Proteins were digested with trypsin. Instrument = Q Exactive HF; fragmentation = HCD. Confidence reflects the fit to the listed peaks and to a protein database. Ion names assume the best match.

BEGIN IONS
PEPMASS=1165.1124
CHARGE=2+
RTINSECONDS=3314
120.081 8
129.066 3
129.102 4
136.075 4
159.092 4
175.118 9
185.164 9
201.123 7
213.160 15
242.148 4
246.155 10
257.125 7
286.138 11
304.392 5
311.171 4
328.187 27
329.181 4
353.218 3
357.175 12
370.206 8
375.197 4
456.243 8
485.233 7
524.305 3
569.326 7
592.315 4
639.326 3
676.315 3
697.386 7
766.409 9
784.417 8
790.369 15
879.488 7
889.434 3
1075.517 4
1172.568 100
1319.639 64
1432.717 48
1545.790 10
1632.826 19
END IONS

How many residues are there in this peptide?
Residues: 21.

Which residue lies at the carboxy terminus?
Arginine, symbol R.

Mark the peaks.
120.08: imm(F)
129.07: internal GA
159.09: imm(W)
175.12: y1
185.16: a2
201.12: internal SI
213.16: b2
242.15: internal LGA
246.16: y2
257.13: internal GAQ
286.14: internal DLG
311.17: internal QSI-H2O
328.19: b3
329.18: internal QSI
357.18: internal DLGA
370.21: internal LGAQ
375.20: y3
569.33: b6
676.32: y6
697.39: b7
766.41: b8-H2O
784.42: b8
790.37: y7
879.49: b9-H2O
889.43: y8
1075.52: y9
1172.57: y10
1319.64: y11
1432.72: y12
1545.79: y13
1632.83: y14

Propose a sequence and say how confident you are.
VLDLGAQSIIFPWVNTAEEAR - confident

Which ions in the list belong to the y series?
y1, y2, y3, y6, y7, y8, y9, y10, y11, y12, y13 and y14.

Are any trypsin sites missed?
Missed cleavages: none.

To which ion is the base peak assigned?
The ion observed at m/z 1172.568 is y10. It represents the last 10 residues (PWVNTAEEAR), charge 1+.